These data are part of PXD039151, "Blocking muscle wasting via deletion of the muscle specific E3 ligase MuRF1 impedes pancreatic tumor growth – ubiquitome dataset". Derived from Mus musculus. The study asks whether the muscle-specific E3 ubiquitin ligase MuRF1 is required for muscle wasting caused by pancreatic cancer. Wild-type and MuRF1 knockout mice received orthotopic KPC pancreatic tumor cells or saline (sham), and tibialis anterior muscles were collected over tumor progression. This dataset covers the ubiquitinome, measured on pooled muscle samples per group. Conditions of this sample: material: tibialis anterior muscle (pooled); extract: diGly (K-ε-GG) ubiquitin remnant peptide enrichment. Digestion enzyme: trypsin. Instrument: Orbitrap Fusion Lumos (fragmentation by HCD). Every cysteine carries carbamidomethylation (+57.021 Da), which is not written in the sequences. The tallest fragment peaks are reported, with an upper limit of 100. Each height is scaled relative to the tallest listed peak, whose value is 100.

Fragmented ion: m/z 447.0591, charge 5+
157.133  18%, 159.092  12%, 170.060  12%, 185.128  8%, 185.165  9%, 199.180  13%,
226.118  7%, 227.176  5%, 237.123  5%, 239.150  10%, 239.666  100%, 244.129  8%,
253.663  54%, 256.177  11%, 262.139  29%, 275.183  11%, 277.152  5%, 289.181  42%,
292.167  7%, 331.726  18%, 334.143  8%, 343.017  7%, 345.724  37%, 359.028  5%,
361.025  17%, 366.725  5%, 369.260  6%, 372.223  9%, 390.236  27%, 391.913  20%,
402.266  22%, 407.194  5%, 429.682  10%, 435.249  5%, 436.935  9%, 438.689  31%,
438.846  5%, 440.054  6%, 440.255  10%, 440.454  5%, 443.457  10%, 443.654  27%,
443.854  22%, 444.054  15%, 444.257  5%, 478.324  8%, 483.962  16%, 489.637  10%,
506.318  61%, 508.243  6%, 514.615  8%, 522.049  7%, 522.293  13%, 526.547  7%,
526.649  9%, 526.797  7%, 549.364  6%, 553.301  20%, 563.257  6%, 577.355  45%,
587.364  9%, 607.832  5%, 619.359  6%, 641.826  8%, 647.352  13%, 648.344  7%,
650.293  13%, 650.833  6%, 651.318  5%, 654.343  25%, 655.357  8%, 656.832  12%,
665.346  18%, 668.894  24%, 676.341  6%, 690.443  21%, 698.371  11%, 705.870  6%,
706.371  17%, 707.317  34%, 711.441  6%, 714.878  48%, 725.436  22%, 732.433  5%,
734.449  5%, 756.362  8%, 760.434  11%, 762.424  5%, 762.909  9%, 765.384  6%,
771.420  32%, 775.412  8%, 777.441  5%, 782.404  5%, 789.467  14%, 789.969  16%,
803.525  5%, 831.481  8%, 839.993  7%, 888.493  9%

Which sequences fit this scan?
1. VRIHALLVDRYLQTYKDK - 0.99

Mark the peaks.
157.133 = int(AL-CO), 185.128 = int(AL), 199.180 = int(LL-CO), 227.176 = int(LL), 239.150 = b2-NH3, 244.129 = y2-H2O, 253.663 = b4++, 256.177 = b2, 262.139 = y2, 277.152 = y4++, 289.181 = b5++, 292.167 = int(YK), 345.724 = b6++, 369.260 = b3, 372.223 = y3-H2O, 390.236 = y3, 391.913 = b10+++, 402.266 = b7++, 407.194 = int(YKD), 443.457 = prec-H2O^5, 443.654 = prec-NH3^5, 443.854 = prec-NH3^5 13C, 444.054 = prec-NH3^5 13C2, 444.257 = prec-NH3^5 13C3, 478.324 = a4, 483.962 = b12+++, 506.318 = b4, 508.243 = int(TYKD), 514.615 = y12+++, 526.649 = b13+++, 549.364 = a5, 553.301 = y4, 577.355 = b5, 587.364 = b10++, 607.832 = y9++, 654.343 = y5, 656.832 = y10-NH3++, 665.346 = y10++, 668.894 = b11++, 690.443 = b6, 705.870 = y11-H2O++, 706.371 = y11-NH3++, 714.878 = y11++, 725.436 = b12++, 762.424 = y12-H2O++, 762.909 = y12-NH3++, 765.384 = y6-NH3, 771.420 = y12++, 782.404 = y6, 789.467 = b13++, 789.969 = b13++ 13C, 803.525 = b7, 831.481 = b14-NH3++, 839.993 = b14++

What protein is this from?
Sarcalumenin (Srl, Q7TQ48), residues 339 to 356.

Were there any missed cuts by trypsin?
Number missed: 3, directly after R2, R10 and K16.

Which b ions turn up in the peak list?
b2, b3, b4, b5, b6, b7, b10, b11, b12, b13 and b14.

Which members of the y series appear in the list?
y2, y3, y4, y5, y6, y9, y10, y11 and y12.